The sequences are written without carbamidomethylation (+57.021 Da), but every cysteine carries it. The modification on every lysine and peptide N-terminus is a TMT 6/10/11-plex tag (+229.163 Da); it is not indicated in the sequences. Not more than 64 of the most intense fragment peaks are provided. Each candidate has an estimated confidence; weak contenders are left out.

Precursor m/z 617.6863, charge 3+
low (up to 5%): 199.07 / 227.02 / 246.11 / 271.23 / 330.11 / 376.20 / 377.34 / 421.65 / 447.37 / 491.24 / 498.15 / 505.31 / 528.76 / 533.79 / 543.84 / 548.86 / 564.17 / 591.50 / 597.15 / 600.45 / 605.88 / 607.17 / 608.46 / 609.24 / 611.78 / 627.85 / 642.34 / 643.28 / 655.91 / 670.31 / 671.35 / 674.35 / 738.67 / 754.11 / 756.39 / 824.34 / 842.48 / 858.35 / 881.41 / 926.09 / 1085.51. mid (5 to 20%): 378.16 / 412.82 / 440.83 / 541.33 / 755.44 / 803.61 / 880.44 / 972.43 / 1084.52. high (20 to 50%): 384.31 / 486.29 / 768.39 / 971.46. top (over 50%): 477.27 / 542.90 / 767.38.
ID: DTPVLSELPEPVVAR (confidence 0.99)
Modified residues: only the fixed ones | Bond coverage: 7 of 14 | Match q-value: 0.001 | Neutral mass: 1850.037 Da | Order not shown by the fragments: D1-V4, P9-E10, P11-V13, A14-R15
Peak labels:
- 541.33: y5
- 767.38: y7
- 384.31: y7^2+
- 880.44: y8
- 440.83: y8^2+
- 642.34: b4
- 755.44: b5
- 378.16: b5^2+
- 421.65: b6^2+
- 971.46: b7
- 486.29: b7^2+
- 1084.52: b8
- 542.90: b8^2+
- 803.61: b13^2+
- 477.27: b7-H2O^2+
- 533.79: b8-H2O^2+
- 611.78: p-H2O^3+
- 643.28: b4 M+1
- 756.39: b5 M+1
- 768.39: y7 M+1
- 881.41: y8 M+1
- 972.43: b7 M+1
- 1085.51: b8 M+1

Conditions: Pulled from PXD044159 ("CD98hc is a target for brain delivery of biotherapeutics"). Sample species: Homo sapiens. enzyme=trypsin. Spectra were recorded on Orbitrap Fusion using CID fragmentation. Fragments were measured at unit resolution, so match them within 0.5 m/z.